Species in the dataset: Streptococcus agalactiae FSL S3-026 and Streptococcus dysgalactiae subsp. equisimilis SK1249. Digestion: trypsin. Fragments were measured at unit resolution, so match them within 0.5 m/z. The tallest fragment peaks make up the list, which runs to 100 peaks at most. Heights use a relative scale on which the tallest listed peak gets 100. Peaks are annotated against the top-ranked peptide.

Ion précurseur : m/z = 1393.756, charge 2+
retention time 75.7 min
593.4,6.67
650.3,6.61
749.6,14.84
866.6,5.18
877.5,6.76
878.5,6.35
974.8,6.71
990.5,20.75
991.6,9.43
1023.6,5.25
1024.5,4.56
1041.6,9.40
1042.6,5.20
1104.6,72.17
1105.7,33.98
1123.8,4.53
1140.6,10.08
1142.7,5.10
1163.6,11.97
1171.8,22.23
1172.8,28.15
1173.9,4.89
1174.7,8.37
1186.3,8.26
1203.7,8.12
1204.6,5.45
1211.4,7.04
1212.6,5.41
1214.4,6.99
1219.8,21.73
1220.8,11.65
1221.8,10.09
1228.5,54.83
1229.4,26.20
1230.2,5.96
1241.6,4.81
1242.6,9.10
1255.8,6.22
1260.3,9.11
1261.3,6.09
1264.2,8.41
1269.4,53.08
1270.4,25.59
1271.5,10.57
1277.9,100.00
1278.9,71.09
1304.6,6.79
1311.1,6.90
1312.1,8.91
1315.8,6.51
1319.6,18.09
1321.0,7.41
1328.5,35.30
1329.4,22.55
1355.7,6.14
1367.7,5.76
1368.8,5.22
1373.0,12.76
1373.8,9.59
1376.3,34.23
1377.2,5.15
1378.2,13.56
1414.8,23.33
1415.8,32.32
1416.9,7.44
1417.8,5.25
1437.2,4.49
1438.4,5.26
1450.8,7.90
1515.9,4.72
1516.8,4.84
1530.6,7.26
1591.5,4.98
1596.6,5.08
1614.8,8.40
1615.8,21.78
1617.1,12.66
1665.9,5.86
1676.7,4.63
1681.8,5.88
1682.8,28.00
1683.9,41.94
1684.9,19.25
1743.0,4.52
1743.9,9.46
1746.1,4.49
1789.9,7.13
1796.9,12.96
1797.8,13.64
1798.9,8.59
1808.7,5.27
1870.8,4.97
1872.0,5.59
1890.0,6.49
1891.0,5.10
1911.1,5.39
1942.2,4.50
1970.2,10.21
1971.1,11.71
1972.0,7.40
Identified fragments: 1172.8 is y10; 1373.0 is y12; 1682.8 is y15; 1796.9 is y16; 593.4 is b6; 650.3 is b7; 749.6 is b8; 877.5 is b9; 990.5 is b10; 1104.6 is b11; 1315.8 is b13; 1414.8 is b14; 1515.9 is b15; 1614.8 is b16; 1743.0 is b17; 1970.2 is b19; 1171.8 is b22(2+); 1228.5 is b23(2+); 1277.9 is b24(2+); 1328.5 is b25(2+); 1355.7 is y12-17; 1665.9 is y15-17; 991.6 is b10 13C; 1105.7 is b11 13C; 1173.9 is y10 13C; 1373.8 is y12 13C; 1516.8 is b15 13C; 1797.8 is y16 13C; 1971.1 is b19 13C
Candidate: AITHAVGVQLNPNVTVQQVDQEIVTL
Estimated confidence: 0.99
Modified residues: none
Calculated mass: 2785.4974 Da
Bond coverage: 16 of 25
Order not fixed by the main ion series: A1-V6, P12-N13, Q18-V19, D20-E22